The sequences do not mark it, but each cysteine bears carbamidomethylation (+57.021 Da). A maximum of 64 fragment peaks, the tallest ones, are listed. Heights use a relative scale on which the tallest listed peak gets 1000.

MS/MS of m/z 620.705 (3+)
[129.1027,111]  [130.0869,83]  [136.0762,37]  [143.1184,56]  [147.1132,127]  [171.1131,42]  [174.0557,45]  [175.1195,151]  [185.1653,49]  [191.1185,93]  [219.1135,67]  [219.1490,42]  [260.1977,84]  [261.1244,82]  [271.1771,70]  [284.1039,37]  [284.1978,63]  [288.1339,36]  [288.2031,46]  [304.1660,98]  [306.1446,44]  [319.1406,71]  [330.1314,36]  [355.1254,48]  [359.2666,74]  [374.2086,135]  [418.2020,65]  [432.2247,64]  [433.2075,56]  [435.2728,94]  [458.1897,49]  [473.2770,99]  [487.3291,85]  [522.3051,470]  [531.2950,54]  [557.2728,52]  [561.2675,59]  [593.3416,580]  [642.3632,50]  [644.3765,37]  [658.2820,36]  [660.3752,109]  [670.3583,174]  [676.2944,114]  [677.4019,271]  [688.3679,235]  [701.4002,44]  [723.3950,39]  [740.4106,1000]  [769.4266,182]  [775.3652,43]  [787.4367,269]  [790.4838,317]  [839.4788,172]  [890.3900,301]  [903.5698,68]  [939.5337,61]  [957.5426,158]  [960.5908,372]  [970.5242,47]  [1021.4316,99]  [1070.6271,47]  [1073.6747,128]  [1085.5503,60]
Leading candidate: EGKPYLVLGLLW[Trp->Kynurenin]QVIK
Posterior probability: 90%
Chemical formula: C90H146N20O22; Calculated mass: 1859.0921 Da; Matched intensity: 43%; Bonds covered: 10 of 15; Protein match: Plastin-2 (LCP1, P13796); Measured neutral mass: 1859.093 Da; Stretches of unproven order: E1-L6
Fragment annotation: 960.5908 [y8] | 790.4838 [y6] | 677.4019 [y5] | 787.4367 [b7] | 688.3679 [b6] | 769.4266 [b7-H2O] | 670.3583 [b6-H2O] | 957.5426 [b9] | 374.2086 [internal-PYL] | 1073.6747 [y9] | 147.1132 [y1] | 129.1027 [y1-H2O] | 660.3752 [y5-NH3] | 473.2770 [internal-PYLV] | 487.3291 [y4] | 260.1977 [y2] | 130.0869 [y1-NH3] | 359.2666 [y3] | 903.5698 [y7] | 432.2247 [internal-LW[Trp->Kynurenin]Q] | 284.1978 [internal-LGL] | 939.5337 [b9-H2O] | 531.2950 [internal-LW[Trp->Kynurenin]QV] | 557.2728 [b5-H2O] | 1070.6271 [b10] | 136.0762 [imm. Y]

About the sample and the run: The sample is from Homo sapiens. Sample conditions: time: 7 h; method: label-free. Protease for the digest: trypsin. Fragmentation method: HCD.